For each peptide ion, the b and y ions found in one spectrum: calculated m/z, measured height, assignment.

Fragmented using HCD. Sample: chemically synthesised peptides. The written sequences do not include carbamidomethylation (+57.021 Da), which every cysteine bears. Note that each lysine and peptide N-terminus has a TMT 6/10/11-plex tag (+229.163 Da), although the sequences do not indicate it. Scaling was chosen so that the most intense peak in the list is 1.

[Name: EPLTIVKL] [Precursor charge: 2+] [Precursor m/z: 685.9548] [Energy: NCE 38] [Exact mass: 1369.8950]
[359.213,1.000] [b1];
[456.266,0.050] [b2];
[489.360,0.270] [y2];
[506.852,0.030] [y7^2];
[569.350,0.080] [b3];
[588.428,0.270] [y3];
[620.407,0.180] [b7^2];
[670.397,0.130] [b4];
[701.512,0.130] [y4];
[783.481,0.150] [b5];
[802.560,0.180] [y5];
[882.550,0.120] [b6];
[915.644,0.040] [y6];
[1012.697,0.670] [y7]

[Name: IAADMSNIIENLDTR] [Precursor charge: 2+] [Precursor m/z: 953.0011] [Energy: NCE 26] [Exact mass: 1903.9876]
[276.167,1.000] [y2];
[343.254,0.250] [b1];
[600.355,0.500] [b4];
[1305.647,0.250] [y11];
[1629.836,0.250] [b13]

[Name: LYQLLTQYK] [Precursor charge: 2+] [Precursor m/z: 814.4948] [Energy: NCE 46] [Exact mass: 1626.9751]
[343.254,0.980] [b1];
[376.276,0.380] [y1];
[506.318,0.660] [b2];
[539.339,0.270] [y2];
[634.376,1.000] [b3];
[667.398,0.100] [y3];
[747.460,0.390] [b4];
[768.445,0.160] [y4];
[860.544,0.130] [b5];
[881.529,0.080] [y5];
[961.592,0.040] [b6];
[994.613,0.030] [y6];
[1089.651,0.010] [b7]

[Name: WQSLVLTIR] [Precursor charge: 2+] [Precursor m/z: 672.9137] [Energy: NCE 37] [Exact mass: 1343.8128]
[175.119,1.000] [y1];
[288.203,0.120] [y2];
[389.251,0.120] [y3];
[416.250,0.450] [b1];
[502.335,0.100] [y4];
[544.308,0.290] [b2];
[631.340,0.360] [b3];
[744.424,0.780] [b4];
[801.519,0.380] [y7];
[843.493,0.950] [b5];
[929.578,0.650] [y8];
[956.577,0.410] [b6];
[1057.624,0.270] [b7]

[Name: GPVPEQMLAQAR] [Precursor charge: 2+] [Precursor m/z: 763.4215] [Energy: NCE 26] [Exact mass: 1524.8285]
[175.119,0.340] [y1];
[246.156,0.050] [y2];
[287.192,0.470] [b1];
[374.215,0.050] [y3];
[384.244,0.050] [b2];
[445.252,0.110] [y4];
[483.313,1.000] [b3];
[522.269,0.080] [y9^2];
[689.376,0.080] [y6];
[709.408,0.270] [b5];
[817.435,0.220] [y7];
[837.467,0.180] [b6];
[968.507,0.230] [b7];
[1043.530,0.960] [y9];
[1081.591,0.180] [b8];
[1142.599,0.050] [y10];
[1152.628,0.210] [b9];
[1239.651,0.360] [y11];
[1280.687,0.130] [b10];
[1351.724,0.160] [b11]

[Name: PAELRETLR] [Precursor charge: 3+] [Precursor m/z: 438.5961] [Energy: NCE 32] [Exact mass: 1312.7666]
[175.119,0.240] [y1];
[288.203,0.030] [y2];
[337.701,0.010] [y5^2];
[389.251,0.090] [y3];
[394.243,1.000] [y6^2];
[398.260,0.200] [b2];
[398.748,0.060] [b5^2];
[463.269,0.040] [b6^2];
[494.283,0.020] [y8^2];
[513.793,0.170] [b7^2];
[518.293,0.180] [y4];
[527.303,0.640] [b3];
[570.335,0.190] [b8^2];
[640.387,0.040] [b4];
[1026.578,0.010] [b7]